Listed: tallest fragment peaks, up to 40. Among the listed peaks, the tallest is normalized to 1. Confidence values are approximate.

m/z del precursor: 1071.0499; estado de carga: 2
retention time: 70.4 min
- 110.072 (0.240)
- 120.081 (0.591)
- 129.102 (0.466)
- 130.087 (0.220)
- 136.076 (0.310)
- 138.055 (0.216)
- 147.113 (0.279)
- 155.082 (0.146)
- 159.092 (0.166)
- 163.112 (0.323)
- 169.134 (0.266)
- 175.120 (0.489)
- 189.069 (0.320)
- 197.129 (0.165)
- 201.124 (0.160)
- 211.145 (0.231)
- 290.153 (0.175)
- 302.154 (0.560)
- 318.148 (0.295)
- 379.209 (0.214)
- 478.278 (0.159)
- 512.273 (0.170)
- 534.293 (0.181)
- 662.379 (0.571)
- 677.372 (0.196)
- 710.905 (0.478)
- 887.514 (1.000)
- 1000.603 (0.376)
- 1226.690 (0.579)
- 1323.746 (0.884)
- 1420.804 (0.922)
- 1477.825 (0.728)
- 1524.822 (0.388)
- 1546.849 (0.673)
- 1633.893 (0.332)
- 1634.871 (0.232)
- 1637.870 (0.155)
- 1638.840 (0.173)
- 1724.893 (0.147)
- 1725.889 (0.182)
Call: M(ox)GLVSC(cam)GPPPELPLAQVFGR
Reliability: high
Runners-up: none close
Modifications: oxidation on M1 and carbamidomethylation on C6
Elemental formula: C95H153N25O27S2
Calculated monoisotopic mass: 2140.0809 Da
Error: +2.0 ppm
Protein: Brevican (BCAN, G1U8W5)
Neutral mass: 2140.085 Da
Labelled peaks: 887.514 is y8 | 1420.804 is y13 | 1323.746 is y12 | 1477.825 is y14 | 120.081 is immonium F | 1226.690 is y11 | 662.379 is y12^2 | 175.120 is y1 | 710.905 is y13^2 | 1000.603 is y9 | 318.148 is b3 | 211.145 is internal LP | 379.209 is y3 | 677.372 is y6 | 1725.889 is y16 13C | 534.293 is internal PPPEL | 290.153 is a3 | 478.278 is y4 | 1637.870 is y15 | 1724.893 is y16 | 155.082 is internal GP

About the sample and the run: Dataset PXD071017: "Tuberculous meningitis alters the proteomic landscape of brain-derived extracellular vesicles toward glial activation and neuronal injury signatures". Taxonomy: Oryctolagus cuniculus. Conditions of this sample: material: brain-derived extracellular vesicles. The digest was prepared with trypsin. Note that the instrument was Orbitrap Exploris 240.